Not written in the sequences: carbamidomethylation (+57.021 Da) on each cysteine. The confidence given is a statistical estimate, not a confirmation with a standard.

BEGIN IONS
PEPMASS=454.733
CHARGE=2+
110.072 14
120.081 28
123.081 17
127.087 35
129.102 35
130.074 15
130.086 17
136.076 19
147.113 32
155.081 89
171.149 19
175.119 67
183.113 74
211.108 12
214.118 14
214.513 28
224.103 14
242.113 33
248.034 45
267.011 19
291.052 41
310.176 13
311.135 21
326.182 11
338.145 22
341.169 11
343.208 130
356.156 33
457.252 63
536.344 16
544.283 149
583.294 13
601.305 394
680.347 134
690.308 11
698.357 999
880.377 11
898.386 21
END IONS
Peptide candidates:
1) (-17.03)-QVPGSNPAR [confident]
Modifications: cyclisation to pyroglutamate on the N-terminus
Calculated mass: 907.4512 Da
Cleavages seen: 6 of 8
Protein's organism: Homo sapiens
Precursor neutral mass: 907.451 Da
Peak identities:
127.087 → PG-CO internal
155.081 → PG internal
175.119 → y1+
183.113 → a2+
211.108 → b2+
224.103 → PGS-H2O internal
242.113 → PGS internal
326.182 → y3-NH3+
341.169 → y7-NH3++
343.208 → y3+
356.156 → PGSN internal
457.252 → y4+
544.283 → y5+
583.294 → y6-H2O+
601.305 → y6+
680.347 → y7-H2O+
698.357 → y7+

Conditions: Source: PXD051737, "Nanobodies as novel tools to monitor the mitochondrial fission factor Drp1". Sample from Homo sapiens. Sample conditions: strain: U2OS; material: cell lysate pull-down (bound fraction); extract: nanotrap immunoprecipitation. The peptides come from proteins digested with trypsin. Mass spectrometer: Q Exactive HF. The peak lists were processed by MaxQuant, which moves fragments of known charge to their 1+ m/z.